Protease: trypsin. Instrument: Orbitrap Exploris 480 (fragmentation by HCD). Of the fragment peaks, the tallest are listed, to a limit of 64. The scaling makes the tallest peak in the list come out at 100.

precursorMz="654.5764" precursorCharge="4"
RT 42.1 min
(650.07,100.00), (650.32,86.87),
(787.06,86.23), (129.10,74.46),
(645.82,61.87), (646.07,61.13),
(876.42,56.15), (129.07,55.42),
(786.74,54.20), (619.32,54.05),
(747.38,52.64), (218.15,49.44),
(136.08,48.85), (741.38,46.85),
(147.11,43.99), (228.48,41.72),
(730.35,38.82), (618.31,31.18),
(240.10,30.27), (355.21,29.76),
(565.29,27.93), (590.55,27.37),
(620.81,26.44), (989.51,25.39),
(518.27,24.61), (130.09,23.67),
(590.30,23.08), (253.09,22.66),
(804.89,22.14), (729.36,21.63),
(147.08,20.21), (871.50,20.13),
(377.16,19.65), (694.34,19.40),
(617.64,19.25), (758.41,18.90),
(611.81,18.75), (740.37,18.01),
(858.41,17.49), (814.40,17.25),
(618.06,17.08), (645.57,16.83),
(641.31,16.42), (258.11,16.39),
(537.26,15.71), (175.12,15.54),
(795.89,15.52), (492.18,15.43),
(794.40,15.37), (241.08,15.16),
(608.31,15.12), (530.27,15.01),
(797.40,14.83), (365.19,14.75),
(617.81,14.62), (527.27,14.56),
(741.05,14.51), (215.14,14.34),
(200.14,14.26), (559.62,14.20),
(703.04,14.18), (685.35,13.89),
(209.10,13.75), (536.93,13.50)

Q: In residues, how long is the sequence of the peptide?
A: A total of 21 residues.

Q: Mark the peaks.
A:
m/z 147.11: y1+
m/z 218.15: y2+
m/z 355.21: y3+
m/z 518.27: y4+
m/z 619.32: y5+
m/z 747.38: y6+
m/z 876.42: y7+
m/z 989.51: y8+
m/z 741.05: y18+++
m/z 786.74: y19+++
m/z 590.30: y19++++
m/z 258.11: b2+
m/z 620.81: b10++
m/z 129.10: y1-H2O+
m/z 130.09: y1-NH3+
m/z 200.14: y2-H2O+
m/z 729.36: y6-H2O+
m/z 730.35: y6-NH3+
m/z 365.19: y6-H2O++
m/z 858.41: y7-H2O+
m/z 240.10: b2-H2O+
m/z 241.08: b2-NH3+
m/z 377.16: b3-H2O+
m/z 492.18: b4-H2O+
m/z 530.27: b9-H2O++
m/z 611.81: b10-H2O++
m/z 740.37: b12-H2O++
m/z 804.89: b13-H2O++
m/z 650.07: precursor-H2O++++
m/z 650.32: precursor-NH3++++
m/z 209.10: int. HA
m/z 253.09: int. HD
m/z 136.08: imm Y
m/z 590.55: y19++++ isotope
m/z 787.06: y19+++ isotope

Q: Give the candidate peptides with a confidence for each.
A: EQHDAQVRLYKEELEQTYHAK
Certainty: almost certain
Other contenders: nothing close